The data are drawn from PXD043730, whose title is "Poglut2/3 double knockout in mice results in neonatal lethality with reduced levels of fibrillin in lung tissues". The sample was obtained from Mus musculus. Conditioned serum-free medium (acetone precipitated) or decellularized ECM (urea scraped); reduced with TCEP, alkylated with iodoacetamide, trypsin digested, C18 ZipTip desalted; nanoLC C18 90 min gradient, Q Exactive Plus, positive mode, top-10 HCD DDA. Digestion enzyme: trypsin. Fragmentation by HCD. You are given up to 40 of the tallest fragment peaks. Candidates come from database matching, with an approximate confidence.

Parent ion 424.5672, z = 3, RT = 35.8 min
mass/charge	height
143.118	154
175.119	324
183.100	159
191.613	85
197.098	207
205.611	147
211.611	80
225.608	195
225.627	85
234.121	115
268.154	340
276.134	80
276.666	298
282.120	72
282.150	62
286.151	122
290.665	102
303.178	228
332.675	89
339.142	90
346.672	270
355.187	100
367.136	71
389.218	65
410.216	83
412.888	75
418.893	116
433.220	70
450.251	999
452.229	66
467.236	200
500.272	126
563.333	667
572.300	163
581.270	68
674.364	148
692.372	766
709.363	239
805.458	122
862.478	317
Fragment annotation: 175.12 -> y1, 303.18 -> y2, 450.25 -> y3, 225.63 -> y3++, 563.33 -> y4, 692.37 -> y5, 805.46 -> y6, 862.48 -> y7, 500.27 -> y8++, 572.30 -> y10++, 410.22 -> b4, 205.61 -> b4++, 467.24 -> b5, 234.12 -> b5++, 290.67 -> b6++, 709.36 -> b7, 355.19 -> b7++, 286.15 -> y2-NH3, 433.22 -> y3-NH3, 674.36 -> y5-H2O, 197.10 -> b4-NH3++, 225.61 -> b5-NH3++, 282.15 -> b6-NH3++, 346.67 -> b7-NH3++, 418.89 -> p-NH3+++, 276.13 -> internal-FQ, 282.12 -> internal-GSH, 339.14 -> internal-GSHG, 389.22 -> internal-IFQ
Peptide: KGSHGLEIFQR (prob. 0.99)
Mass error: +1.2 ppm
Share of listed intensity explained: 81%
Cleavages seen: 9 of 10
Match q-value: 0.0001
Order not fixed by the main ion series: G2-S3